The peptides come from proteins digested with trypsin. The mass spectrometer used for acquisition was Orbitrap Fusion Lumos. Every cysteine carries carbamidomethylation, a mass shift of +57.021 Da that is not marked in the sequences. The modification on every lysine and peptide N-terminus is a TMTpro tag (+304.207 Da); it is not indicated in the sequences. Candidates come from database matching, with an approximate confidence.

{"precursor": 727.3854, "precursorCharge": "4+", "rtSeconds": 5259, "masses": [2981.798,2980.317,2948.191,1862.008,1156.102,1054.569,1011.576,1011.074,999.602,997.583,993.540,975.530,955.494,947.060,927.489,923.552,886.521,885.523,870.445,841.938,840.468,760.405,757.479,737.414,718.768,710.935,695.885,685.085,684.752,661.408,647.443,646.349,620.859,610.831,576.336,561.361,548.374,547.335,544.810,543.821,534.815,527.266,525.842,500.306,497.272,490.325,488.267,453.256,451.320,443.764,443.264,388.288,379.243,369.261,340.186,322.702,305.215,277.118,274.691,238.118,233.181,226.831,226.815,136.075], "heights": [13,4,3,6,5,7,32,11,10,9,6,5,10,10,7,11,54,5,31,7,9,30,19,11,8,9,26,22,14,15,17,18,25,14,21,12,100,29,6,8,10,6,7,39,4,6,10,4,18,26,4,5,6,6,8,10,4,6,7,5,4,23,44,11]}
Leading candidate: DRFLSAPEAVEYGLVDSILTHRN [confident, 99%]
Calculated mass: 2905.5259 Da
Mass error: -4.6 ppm
Intensity explained: 21%
Interpreted peaks:
| m/z | ion |
|---|---|
| 136.075 | imm Y |
| 305.215 | cleaved tag |
| 453.256 | b5-H2O++ |
| 527.266 | y4 |
| 576.336 | b2 |
| 610.831 | b8++ |
| 646.349 | b9++ |
| 695.885 | b10++ |
| 760.405 | b11++ |
| 840.468 | y7 |
| 841.938 | b12++ |
| 870.445 | b13++ |
| 955.494 | y8 |
| 1054.569 | y9 |